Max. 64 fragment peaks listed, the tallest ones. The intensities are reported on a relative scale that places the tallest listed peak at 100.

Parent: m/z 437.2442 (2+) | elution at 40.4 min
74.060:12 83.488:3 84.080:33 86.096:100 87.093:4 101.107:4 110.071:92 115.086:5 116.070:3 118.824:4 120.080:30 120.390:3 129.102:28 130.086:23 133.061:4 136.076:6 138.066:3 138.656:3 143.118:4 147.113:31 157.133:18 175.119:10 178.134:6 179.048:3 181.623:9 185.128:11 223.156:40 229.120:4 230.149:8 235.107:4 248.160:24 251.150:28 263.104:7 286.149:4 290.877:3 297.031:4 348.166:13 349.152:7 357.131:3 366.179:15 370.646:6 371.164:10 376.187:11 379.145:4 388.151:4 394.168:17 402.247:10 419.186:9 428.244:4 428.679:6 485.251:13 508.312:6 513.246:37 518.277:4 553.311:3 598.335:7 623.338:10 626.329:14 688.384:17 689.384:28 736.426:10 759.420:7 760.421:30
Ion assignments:
74.060 → imm(T)
84.080 → imm(K-NH3)
86.096 → imm(L/I)
101.107 → imm(K)
110.071 → imm(H)
120.080 → imm(F)
129.102 → y1-H2O
130.086 → y1-NH3
147.113 → y1
223.156 → a2
229.120 → int. ID
230.149 → y2-H2O
235.107 → int. DF-CO
248.160 → y2
251.150 → b2
263.104 → int. DF
348.166 → b3-H2O
366.179 → b3
376.187 → int. IDF
428.244 → parent-H2O²⁺
485.251 → a4
508.312 → y4
513.246 → b4
598.335 → a5
623.338 → y5
626.329 → b5
736.426 → y6
Peptide: HIDFLTK
Confidence: very high
PTMs: none
Bond coverage: 6 of 6
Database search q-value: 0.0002
Precursor neutral mass: 872.474 Da
Residues the ladder does not order: none

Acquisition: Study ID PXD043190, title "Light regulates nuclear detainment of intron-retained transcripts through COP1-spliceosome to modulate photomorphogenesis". Derived from Arabidopsis thaliana. Immunoprecipitation of tagged DCS proteins, on-bead Lys-C/trypsin digestion, StageTip cleanup; Easy-nLC 1200 with a 35 cm C18 column, 75 min gradient; Orbitrap Eclipse DDA with HCD fragmentation and ion-trap MS2. The digesting enzyme was trypsin. Dissociation method: HCD.